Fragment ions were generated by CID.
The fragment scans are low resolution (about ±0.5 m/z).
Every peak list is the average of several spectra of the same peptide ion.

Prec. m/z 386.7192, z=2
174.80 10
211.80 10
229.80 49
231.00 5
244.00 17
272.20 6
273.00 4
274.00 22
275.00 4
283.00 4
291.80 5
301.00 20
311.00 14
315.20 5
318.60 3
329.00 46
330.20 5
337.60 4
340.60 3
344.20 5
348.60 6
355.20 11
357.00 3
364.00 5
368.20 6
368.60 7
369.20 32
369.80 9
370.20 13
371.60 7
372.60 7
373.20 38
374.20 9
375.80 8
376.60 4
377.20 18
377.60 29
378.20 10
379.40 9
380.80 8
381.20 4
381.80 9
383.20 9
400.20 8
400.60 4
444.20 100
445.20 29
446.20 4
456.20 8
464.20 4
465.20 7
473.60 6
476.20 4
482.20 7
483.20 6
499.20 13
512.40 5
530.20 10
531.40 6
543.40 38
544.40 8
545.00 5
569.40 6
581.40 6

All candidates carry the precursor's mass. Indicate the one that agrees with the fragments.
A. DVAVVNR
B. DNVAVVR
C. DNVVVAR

Best fit: B
Matching b and y ions: 3 for A, 10 for B and 6 for C.

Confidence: 95%
Fragment ions:
* 174.80 = y1+
* 229.80 = b2+
* 274.00 = y2+
* 301.00 = a3+
* 311.00 = b3-H2O+
* 329.00 = b3+
* 355.20 = y3-H2O+
* 373.20 = y3+
* 374.20 = y3+ M+1
* 377.60 = precursor-H2O++
* 400.20 = b4+
* 444.20 = y4+
* 445.20 = y4+ M+1
* 482.20 = b5-NH3+
* 499.20 = b5+
* 543.40 = y5+
* 544.40 = y5+ M+1